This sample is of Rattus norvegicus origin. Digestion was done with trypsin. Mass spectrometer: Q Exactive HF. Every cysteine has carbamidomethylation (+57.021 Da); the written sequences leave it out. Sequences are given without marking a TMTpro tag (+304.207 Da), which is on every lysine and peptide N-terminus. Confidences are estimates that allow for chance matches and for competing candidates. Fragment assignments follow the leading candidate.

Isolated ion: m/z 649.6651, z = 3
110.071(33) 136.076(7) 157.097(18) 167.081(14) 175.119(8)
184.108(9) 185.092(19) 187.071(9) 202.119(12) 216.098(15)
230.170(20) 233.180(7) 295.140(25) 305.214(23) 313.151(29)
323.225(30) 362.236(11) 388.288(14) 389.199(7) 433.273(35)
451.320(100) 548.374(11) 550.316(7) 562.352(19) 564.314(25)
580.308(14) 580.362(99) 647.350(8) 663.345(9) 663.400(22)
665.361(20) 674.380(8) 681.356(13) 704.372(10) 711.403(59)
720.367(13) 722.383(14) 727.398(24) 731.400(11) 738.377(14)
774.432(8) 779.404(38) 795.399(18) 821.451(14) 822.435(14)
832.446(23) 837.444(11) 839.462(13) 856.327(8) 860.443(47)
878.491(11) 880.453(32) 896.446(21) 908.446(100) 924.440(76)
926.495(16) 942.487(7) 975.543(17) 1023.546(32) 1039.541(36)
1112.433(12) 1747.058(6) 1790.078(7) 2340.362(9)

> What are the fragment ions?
[(451.320, "y1 +K"), (580.362, "y2 +E"), (711.403, "y3 +M"), (839.462, "y4 +Q"), (926.495, "y5 +S"), (1023.546, "y6 +P"), (362.236, "b1 +G"), (433.273, "b2 +A"), (580.308, "b3 +M[Oxidation]"), (681.356, "b4 +T"), (738.377, "b5 +G"), (795.399, "b6 +G"), (924.440, "b7 +E"), (562.352, "y2-18"), (821.451, "y4-18"), (822.435, "y4-17"), (663.345, "b4-18"), (674.380, "b5-64"), (720.367, "b5-18"), (731.400, "b6-64"), (860.443, "b7-64"), (896.446, "a7"), (157.097, "internal-PS-28"), (167.081, "internal-PS-18"), (185.092, "internal-PS"), (187.071, "internal-GE"), (216.098, "internal-SQ"), (295.140, "internal-PSQ-18"), (313.151, "internal-PSQ"), (305.214, "tag ion")]

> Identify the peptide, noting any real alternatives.
GAM[Oxidation]TGGEPSQMEK, 98%

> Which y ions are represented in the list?
y1, y2, y3, y4, y5 and y6.

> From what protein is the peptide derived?
MAP7 domain-containing protein 2 (Map7d2, D4A4L4), residues 270 to 282.

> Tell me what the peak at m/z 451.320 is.
Ion y1 is the peak at m/z 451.320: the last residue (K), charge 1+.

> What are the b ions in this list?
b1, b2, b3, b4, b5, b6 and b7.